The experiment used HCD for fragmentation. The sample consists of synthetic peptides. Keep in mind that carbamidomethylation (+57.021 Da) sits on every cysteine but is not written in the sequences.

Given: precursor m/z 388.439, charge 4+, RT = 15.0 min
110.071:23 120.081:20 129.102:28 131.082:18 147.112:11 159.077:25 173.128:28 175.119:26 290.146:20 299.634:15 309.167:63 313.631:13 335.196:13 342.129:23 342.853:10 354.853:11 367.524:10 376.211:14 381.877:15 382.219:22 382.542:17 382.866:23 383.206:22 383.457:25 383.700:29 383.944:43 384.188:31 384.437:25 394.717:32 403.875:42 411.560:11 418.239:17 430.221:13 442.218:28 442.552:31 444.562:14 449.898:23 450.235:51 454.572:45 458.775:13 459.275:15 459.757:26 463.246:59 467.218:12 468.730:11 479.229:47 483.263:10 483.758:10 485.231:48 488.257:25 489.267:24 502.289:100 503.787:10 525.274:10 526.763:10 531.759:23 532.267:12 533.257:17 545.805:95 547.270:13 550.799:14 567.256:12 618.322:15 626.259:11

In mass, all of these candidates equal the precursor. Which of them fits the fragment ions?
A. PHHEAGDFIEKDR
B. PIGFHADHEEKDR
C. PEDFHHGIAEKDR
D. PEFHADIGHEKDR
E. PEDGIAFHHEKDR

The answer is C.

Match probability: 99%
Annotated peaks: 110.071 [imm. H], 120.081 [imm. F], 175.119 [y(1)], 290.146 [y(2)], 309.167 [y(8)^3], 313.631 [b(5)^2], 342.129 [b(3)], 354.853 [y(9)^3], 384.188 [precursor-NH3^4], 384.437 [precursor-NH3^4 iso1], 394.717 [y(7)^2], 403.875 [y(10)^3], 418.239 [y(3)], 442.218 [y(11)^3], 442.552 [y(11)^3 iso1], 463.246 [y(8)^2], 467.218 [b(8)^2], 485.231 [y(12)^3], 567.256 [b(10)^2], 618.322 [y(5)], 626.259 [b(5)]